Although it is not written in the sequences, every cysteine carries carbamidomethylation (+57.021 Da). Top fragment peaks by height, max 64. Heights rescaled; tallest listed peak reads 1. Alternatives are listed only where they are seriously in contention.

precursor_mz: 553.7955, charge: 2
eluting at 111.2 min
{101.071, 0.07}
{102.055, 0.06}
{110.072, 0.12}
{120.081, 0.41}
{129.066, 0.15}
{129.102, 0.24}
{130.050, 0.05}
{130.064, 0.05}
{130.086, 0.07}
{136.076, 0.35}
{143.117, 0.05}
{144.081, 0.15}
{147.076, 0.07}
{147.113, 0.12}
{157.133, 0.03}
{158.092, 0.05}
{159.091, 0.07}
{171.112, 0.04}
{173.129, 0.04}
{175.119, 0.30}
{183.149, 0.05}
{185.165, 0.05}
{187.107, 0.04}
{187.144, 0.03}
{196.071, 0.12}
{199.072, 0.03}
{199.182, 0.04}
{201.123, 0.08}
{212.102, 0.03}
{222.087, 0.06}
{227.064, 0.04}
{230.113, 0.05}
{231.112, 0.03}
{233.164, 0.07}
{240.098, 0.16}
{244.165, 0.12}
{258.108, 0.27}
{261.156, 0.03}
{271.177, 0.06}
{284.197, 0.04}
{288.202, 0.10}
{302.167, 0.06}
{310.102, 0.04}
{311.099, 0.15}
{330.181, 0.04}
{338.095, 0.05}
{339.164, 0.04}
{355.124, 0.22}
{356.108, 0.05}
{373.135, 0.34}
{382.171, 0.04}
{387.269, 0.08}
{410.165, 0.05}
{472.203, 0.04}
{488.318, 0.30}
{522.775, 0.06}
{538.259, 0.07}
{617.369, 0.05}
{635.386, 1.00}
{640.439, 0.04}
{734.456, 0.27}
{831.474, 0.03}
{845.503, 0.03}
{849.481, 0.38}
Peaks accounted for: imm(Q) at 101.07 | a1 at 102.06 | imm(F) at 120.08 | b1 at 130.05 | y1-NH3 at 158.09 | internal-TV-CO at 173.13 | y1 at 175.12 | internal-TV at 201.12 | a2 at 230.11 | b2-H2O at 240.10 | b2 at 258.11 | y2-NH3 at 271.18 | y2 at 288.20 | b3-H2O at 355.12 | b3-NH3 at 356.11 | b3 at 373.14 | y3 at 387.27 | b4 at 472.20 | y4 at 488.32 | y5 at 635.39 | y6 at 734.46 | y7-H2O at 831.47 | y7 at 849.48
Proposed peptide: [Formyl]-TQDVFTVIR
Match probability: 65%
Alternatives: T[Formyl]QDVFTVIR - 25%
The site of the modification is ambiguous.
Protein: Glutamyl aminopeptidase (Enpep, P16406)
Residues: 838-846
Organism: Mus musculus
Neutral mass: 1105.576 Da

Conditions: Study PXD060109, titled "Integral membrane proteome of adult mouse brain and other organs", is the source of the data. Sample species: Mus musculus. The sample: genotype: wild type; material: intestine; extract: integral membrane fraction (carbonate-extracted); time: adult. The sample was digested using trypsin.